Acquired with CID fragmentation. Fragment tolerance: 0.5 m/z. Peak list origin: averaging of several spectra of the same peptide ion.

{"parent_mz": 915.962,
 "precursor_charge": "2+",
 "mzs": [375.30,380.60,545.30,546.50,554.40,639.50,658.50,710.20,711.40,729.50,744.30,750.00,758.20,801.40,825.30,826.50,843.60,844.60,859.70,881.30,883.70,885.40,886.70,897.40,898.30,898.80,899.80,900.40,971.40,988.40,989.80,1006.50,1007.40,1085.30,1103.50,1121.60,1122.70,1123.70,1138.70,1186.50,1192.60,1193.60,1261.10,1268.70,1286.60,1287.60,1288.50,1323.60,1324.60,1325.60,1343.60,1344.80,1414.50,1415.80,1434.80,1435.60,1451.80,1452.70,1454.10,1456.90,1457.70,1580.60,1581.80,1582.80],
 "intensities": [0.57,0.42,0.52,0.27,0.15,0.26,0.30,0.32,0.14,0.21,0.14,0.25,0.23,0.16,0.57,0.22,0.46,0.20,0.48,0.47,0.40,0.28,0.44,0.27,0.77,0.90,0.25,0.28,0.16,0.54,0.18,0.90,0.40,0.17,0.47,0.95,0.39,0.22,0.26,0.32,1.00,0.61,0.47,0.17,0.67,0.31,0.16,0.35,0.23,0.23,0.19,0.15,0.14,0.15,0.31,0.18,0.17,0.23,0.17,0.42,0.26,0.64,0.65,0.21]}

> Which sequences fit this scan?
LHEQMADYNALGITVR (confident)

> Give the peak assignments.
y11 at 1192.60 | y10 at 1121.60 | y9 at 1006.50 | b11 at 1286.60 | y14 at 1580.60 | y11 iso1 at 1193.60 | b7 at 825.30 | y3 at 375.30 | b8 at 988.40 | y5 at 545.30 | y15²⁺ at 859.70 | y8 at 843.60 | y9 iso1 at 1007.40 | y10 iso1 at 1122.70 | y12 at 1323.60 | b6 at 710.20 | b11 iso1 at 1287.60 | y6 at 658.50 | b5 at 639.50 | y12 iso1 at 1324.60 | y7 at 729.50 | y8 iso1 at 844.60 | b12 at 1343.60 | b9-NH3 at 1085.30 | y13 at 1451.80 | b11-H2O at 1268.70 | b8-NH3 at 971.40